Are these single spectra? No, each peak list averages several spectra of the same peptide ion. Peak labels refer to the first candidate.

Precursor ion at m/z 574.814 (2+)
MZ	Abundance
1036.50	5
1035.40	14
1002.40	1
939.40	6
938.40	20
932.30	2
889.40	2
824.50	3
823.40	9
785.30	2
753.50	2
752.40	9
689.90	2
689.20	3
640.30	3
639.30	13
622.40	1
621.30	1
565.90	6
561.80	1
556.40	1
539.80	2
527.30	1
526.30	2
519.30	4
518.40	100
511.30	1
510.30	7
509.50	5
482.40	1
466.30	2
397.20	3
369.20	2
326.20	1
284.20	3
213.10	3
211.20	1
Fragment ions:
752.40,y(6)
823.40,y(7)
938.40,y(8)
1035.40,y(9)
518.40,y(9)²⁺
397.20,b(4)
889.40,b(8)
369.20,a(4)
639.30,y(5) or b(6)
565.90,p-H2O²⁺
753.50,y(6) 13C
824.50,y(7) 13C
939.40,y(8) 13C
1036.50,y(9) 13C
Putative peptide: IPDAIESYLK (almost certain, 99%)
Elemental formula: C53H85N11O17
Calculated mass: 1147.6125 Da
Matched intensity: 79%
Bonds covered: 5 of 9
Protein's organism: Schizosaccharomyces pombe
Order taken from the database: I5-Y8, L9-K10

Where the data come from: Sample from Schizosaccharomyces pombe. Fragmentation technique: CID. MS2 resolution: low (0.5 m/z tolerance).